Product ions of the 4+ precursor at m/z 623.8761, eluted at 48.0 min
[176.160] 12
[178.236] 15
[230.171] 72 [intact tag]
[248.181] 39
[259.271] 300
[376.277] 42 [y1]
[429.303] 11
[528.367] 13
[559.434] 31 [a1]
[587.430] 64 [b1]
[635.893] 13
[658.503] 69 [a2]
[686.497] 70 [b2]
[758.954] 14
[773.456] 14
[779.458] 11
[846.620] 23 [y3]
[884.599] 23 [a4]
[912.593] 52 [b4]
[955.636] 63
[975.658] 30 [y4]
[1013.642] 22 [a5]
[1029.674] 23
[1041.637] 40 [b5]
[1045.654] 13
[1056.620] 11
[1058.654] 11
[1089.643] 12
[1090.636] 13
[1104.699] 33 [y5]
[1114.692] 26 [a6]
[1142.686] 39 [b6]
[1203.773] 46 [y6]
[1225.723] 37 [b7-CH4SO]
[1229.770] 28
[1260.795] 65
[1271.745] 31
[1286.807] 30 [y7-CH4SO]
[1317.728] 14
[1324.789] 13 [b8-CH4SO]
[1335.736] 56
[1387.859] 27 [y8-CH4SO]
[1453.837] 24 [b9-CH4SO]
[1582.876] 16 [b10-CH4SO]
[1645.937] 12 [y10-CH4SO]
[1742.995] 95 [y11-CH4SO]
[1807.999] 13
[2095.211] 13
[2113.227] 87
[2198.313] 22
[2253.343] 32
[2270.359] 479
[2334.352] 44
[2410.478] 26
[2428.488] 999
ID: (tmt)-K(tmt)VPEETM(ox)VEELK(tmt)K(tmt), 99%
PTMs: a TMT 6/10/11-plex tag on the N-terminus, a TMT 6/10/11-plex tag on K1, oxidation on M7, a TMT 6/10/11-plex tag on K12 and a TMT 6/10/11-plex tag on K13; Precursor mass error: +0.4 ppm; Cleavages seen: 10 of 12; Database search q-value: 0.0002; Taxon: Bacillus subtilis

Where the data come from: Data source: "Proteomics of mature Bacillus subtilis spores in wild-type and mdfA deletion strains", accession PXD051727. The sample analysed here came from Bacillus subtilis PY79. Experimental condition: strain: PY79; material: mature spores; extract: high pH reversed-phase peptide fraction; fraction: 4. The enzyme used for digestion was trypsin. Instrument = Orbitrap Fusion.